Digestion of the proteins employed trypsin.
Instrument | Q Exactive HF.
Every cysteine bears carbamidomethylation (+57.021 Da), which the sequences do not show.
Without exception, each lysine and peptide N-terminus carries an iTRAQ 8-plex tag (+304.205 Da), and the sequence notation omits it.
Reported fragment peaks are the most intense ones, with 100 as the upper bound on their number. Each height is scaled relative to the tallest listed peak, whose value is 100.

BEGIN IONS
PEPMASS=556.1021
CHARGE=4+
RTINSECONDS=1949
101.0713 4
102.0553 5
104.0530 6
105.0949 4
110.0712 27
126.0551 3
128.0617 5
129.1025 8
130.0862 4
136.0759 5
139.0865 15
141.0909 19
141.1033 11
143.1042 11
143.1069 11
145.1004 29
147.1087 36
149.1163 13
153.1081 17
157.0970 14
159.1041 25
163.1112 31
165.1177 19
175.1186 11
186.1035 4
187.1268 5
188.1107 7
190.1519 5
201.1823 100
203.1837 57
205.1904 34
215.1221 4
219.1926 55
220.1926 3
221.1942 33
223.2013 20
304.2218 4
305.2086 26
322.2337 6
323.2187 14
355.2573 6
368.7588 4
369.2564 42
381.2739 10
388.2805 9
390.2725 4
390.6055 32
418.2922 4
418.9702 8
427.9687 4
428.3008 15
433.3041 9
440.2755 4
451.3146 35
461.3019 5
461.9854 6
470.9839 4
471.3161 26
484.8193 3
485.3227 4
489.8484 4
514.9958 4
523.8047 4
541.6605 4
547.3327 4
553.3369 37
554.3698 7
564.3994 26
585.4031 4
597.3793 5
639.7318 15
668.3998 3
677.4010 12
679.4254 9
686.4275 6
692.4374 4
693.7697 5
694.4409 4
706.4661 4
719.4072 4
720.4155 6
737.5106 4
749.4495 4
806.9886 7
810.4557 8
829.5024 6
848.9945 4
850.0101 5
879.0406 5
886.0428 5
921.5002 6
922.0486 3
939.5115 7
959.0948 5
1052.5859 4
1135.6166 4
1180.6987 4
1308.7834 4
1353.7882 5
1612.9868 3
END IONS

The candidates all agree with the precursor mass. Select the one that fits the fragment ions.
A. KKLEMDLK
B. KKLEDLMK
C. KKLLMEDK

A, namely KKLEMDLK.

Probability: 0.99
What each peak is: 102.06: imm. E | 104.05: imm. M | 305.21: intact tag | 369.26: b1++ | 390.61: b2+++ | 428.30: b3+++ | 433.30: y1-H2O | 451.31: y1 | 471.32: b4+++ | 515.00: b5+++ | 553.34: b6+++ | 564.40: y2 | 585.40: b2++ | 679.43: y3 | 706.47: b4++ | 737.51: b1 | 810.46: y4 | 829.50: b6++ | 886.04: b7++ | 921.50: y5-H2O | 939.51: y5 | 1052.59: y6